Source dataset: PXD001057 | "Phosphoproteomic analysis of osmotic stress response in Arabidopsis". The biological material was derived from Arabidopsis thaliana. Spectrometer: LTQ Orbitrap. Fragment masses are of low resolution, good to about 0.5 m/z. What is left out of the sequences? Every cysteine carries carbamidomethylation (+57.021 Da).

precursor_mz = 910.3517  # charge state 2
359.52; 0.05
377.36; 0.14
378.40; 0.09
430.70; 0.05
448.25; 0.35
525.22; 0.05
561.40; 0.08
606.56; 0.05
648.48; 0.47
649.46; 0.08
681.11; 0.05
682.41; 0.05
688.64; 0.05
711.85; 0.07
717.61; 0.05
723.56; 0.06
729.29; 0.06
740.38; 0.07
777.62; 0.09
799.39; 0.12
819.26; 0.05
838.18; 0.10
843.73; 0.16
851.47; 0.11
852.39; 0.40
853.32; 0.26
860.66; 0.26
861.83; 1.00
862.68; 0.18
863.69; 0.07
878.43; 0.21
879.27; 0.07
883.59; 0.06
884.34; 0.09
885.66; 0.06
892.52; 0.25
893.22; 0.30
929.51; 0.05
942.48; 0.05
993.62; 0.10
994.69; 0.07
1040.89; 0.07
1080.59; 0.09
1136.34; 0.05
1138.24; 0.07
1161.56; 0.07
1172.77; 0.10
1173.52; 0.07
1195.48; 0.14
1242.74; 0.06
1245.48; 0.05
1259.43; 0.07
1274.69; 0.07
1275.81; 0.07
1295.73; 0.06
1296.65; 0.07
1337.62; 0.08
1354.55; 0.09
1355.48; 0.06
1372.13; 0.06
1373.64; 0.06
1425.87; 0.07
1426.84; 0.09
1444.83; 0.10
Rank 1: GANS[+79.9663]DTNSDTESIASDR
Estimated confidence: 0.70
Other candidates: GANSDT[+79.9663]NSDTESIASDR (0.15); GANSDTNS[+79.9663]DTESIASDR (0.10)
Protein: Respiratory burst oxidase homolog protein D (RBOHD, Q9FIJ0)
Species: Arabidopsis thaliana
Precursor neutral mass: 1818.689 Da
Peak assignments under the best match: y3 377.36, y4 448.25, y5 561.40, y6 648.48, y7 777.62, y8 878.43, y9 993.62, y10 1080.59, y12 1295.73, b5 525.22, b7 740.38, b9 942.48, b12 1259.43, y8-18 860.66, b8-98 729.29, b12-98 1161.56, b13-98 1274.69, b13-18 1354.55, b14-17 1426.84, a8 799.39, p-98^2 861.83, y6 iso1 649.46, y8 iso1 879.27, y9 iso1 994.69, b13-98 iso1 1275.81